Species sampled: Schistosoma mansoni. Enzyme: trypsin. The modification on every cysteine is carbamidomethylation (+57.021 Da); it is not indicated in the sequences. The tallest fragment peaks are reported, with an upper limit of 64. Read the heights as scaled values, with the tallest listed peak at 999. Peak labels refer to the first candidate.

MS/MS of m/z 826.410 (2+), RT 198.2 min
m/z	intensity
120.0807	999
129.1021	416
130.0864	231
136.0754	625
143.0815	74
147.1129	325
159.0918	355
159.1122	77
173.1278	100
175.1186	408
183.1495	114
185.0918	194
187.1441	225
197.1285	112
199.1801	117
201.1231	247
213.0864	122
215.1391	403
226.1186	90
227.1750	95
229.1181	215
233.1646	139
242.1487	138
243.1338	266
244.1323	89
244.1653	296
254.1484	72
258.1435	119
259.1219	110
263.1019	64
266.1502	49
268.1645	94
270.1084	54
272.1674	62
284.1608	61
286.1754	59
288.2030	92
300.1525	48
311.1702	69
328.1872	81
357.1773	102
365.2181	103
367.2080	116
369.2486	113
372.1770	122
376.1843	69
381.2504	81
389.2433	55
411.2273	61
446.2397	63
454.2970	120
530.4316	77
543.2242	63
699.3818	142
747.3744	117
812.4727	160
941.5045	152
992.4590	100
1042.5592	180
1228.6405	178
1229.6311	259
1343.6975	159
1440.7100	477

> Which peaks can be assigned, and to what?
175.1186 -> y1; 699.3818 -> y5; 812.4727 -> y6; 941.5045 -> y7; 1042.5592 -> y8; 1228.6405 -> y9; 1440.7100 -> y11; 120.0807 -> imm. F; 136.0754 -> imm. Y; 159.0918 -> imm. W

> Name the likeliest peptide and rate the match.
#1 NPPDWTEILTYFR (0.99)